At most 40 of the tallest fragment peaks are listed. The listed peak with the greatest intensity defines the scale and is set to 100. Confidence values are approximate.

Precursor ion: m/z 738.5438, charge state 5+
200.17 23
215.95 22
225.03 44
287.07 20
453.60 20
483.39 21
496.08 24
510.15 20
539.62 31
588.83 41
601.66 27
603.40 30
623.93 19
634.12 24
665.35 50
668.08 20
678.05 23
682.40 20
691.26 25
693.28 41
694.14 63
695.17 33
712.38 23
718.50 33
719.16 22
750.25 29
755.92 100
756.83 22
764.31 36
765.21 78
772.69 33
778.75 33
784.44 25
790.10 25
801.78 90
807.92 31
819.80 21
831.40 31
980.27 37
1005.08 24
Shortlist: {"SHGGRPLSNLSSTSSSSHTQQQSSAAQSQAGGNSGSSK selected as M+1": "more likely than not", "SHGGRPLSNLSSTSSSSHTQQQSSAAQSQAGGN[+0.9840]SGSSK": "less likely", "SHGGRPLSNLSSTSSSSHTQQQSSAAQSQ[+0.9840]AGGNSGSSK": "less likely"}
Peak identities, assuming the first: 225.03 b2, 453.60 b9 2+, 510.15 b10 2+, 691.26 b14 2+, 693.28 y8, 712.38 y16 2+, 755.92 b22 3+, 764.31 y9, 1005.08 b20 2+

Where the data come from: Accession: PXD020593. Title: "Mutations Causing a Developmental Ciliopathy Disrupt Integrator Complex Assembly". The study covers Drosophila melanogaster and Homo sapiens. Sample conditions: strain: S2. Cleavage enzyme: trypsin. Instrument of acquisition: Orbitrap Fusion. Fragments were measured at unit resolution, so match them within 0.5 m/z.